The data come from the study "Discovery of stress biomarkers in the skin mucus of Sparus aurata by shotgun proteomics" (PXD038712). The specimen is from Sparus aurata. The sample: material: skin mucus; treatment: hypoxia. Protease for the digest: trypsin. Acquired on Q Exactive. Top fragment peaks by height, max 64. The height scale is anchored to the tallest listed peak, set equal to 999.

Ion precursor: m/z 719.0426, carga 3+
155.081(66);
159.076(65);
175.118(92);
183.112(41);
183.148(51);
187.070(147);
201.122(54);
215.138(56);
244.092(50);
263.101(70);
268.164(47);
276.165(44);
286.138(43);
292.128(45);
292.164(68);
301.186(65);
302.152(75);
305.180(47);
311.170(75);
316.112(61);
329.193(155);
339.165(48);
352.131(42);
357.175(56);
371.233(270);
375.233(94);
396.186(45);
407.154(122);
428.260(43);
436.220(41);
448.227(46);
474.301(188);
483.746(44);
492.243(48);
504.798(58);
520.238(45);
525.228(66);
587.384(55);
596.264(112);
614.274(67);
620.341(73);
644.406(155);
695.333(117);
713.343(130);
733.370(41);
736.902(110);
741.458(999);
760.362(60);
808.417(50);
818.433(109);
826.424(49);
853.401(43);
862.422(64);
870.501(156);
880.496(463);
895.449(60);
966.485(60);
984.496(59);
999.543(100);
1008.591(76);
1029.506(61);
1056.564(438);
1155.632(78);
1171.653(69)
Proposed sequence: SGFDLYGMLYKPQNLVPGR (0.90)
Mods: none
Elemental formula: C99H151N25O27S
Mass error: +5.9 ppm
Share of listed intensity explained: 24%
Peak identities:
y1: 175.118
b3: 292.128
internal GML: 302.152
y3: 329.193
internal YGM: 352.131
b4: 407.154
y4: 428.260
a5: 492.243
y9^2: 504.798
b5: 520.238
y13^2: 736.902
y14^2: 818.433
y8: 880.496
y9: 1008.591
y10: 1171.653